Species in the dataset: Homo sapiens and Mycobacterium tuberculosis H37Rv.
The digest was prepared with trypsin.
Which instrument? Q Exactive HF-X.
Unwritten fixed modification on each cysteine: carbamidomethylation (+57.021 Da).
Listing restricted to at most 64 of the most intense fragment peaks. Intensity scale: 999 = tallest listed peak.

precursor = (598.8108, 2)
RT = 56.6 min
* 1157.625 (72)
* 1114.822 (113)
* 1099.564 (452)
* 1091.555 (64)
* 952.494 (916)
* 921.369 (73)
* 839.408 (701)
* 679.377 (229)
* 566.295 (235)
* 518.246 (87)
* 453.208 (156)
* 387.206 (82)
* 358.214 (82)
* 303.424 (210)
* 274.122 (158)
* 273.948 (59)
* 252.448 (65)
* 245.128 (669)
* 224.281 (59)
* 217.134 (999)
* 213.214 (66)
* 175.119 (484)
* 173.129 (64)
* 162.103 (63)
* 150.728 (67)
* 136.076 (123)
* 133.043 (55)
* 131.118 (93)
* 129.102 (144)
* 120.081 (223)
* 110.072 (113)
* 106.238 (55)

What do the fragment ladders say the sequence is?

Precursor: m/z 598.8108; charge: 2+; neutral mass: 1195.607 Da.

With water plus a proton (19.018) as the starting point, the y ladder from the C-terminus reads:
y1 175.119: +156.101 = R
y3 453.208: +278.089 = a gap that may be D + Y, or F + M, or M + M(+15.99) (this step gives no order)
y4 566.295: +113.087 = L/I
y5 679.377: +113.082 = L/I
y6 839.408: +160.031 = C(+57.02)
y7 952.494: +113.086 = L/I
y8 1099.564: +147.070 = F
Intact peptide (MH+) less the final y ion: 97.05 = P

b series, reading in from the N-terminus, initial value a proton (1.007):
b2 245.128: +244.121 = a gap that may be F + P, or L/I + M (this step gives no order)
b3 358.214: +113.086 = L/I
b4 518.246: +160.032 = C(+57.02)

Result: PFLCLL[278.089]R, incomplete where a mass is shown. Each L may be isoleucine.

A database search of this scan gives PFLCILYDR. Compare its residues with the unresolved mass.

YD accounts for the 278.089 gap (calc. 278.090).
Total: 1195.606 Da calculated, 1195.607 Da from the precursor.

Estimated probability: 99%
Assigned peaks: a_2 = 217.134; y_7 = 952.494; y_6 = 839.408; b_2 = 245.128; y_1 = 175.119; y_8 = 1099.564; y_4 = 566.295; y_5 = 679.377; immonium F = 120.081; internal LC = 274.122; y_3 = 453.208; immonium Y = 136.076; b_4 = 518.246; internal LCI = 387.206; b_3 = 358.214; immonium C(cam) = 133.043